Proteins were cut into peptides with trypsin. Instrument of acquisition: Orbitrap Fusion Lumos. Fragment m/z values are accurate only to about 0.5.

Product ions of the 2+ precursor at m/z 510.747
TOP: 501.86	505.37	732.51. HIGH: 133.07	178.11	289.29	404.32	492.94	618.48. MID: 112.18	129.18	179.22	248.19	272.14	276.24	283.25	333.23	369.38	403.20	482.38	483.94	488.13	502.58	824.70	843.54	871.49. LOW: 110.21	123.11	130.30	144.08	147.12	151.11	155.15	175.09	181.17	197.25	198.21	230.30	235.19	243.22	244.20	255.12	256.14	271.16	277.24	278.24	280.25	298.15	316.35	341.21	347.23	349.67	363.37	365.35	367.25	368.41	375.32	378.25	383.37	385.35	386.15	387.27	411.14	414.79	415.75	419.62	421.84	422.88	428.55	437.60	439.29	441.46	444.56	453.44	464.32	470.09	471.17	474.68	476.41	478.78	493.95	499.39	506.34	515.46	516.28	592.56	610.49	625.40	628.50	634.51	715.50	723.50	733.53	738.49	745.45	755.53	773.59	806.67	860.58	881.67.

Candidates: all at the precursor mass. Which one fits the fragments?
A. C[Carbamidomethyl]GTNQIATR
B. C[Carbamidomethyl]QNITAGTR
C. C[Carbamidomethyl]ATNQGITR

C[Carbamidomethyl]QNITAGTR, candidate B.

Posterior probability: 0.99
Ions assigned:
a1: 133.07
b2-H2O: 271.16
b2-NH3: 272.14
y2: 276.24
b2: 289.29
y3: 333.23
a3: 375.32
b3-NH3: 386.15
b3: 403.20
y4: 404.32
parent-H2O++: 501.86
y5: 505.37
y5 M+1: 506.34
b4: 516.28
y6: 618.48
y7-NH3: 715.50
y7: 732.51
y7 M+1: 733.53
b7: 745.45
y8-NH3: 843.54
y8: 860.58